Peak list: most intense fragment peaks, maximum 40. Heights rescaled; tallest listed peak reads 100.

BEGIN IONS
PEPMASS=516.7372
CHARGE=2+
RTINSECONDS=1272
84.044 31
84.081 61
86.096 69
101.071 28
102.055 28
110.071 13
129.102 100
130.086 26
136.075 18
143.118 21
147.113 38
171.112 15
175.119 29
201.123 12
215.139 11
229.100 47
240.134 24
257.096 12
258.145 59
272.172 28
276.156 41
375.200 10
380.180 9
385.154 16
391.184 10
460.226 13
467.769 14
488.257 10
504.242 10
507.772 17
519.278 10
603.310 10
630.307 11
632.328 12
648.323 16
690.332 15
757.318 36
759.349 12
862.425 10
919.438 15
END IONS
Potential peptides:
- C[Pyro-carbamidomethyl]IQEKDEK (0.75)
Labelled peaks: 129.10 [y1-H2O]; 86.10 [imm L/I]; 84.08 [imm K-NH3]; 258.15 [y2-H2O]; 229.10 [a2]; 276.16 [y2]; 147.11 [y1]; 757.32 [b6]; 84.04 [imm E-H2O]; 101.07 [imm Q]; 102.06 [imm E]; 130.09 [y1-NH3]; 648.32 [y5]; 385.15 [b3]; 257.10 [b2]; 759.35 [y6-NH3]; 630.31 [y5-H2O]; 519.28 [y4]; 391.18 [y3]; 380.18 [y6-NH3(2+)]

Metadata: Sample from Mus musculus. Experimental condition: material: keratinocytes; genotype: Cre-inducible TurboID-MAP3K1 transgenic. Protease used: trypsin. The spectra come from Orbitrap Eclipse, and fragmentation was by HCD.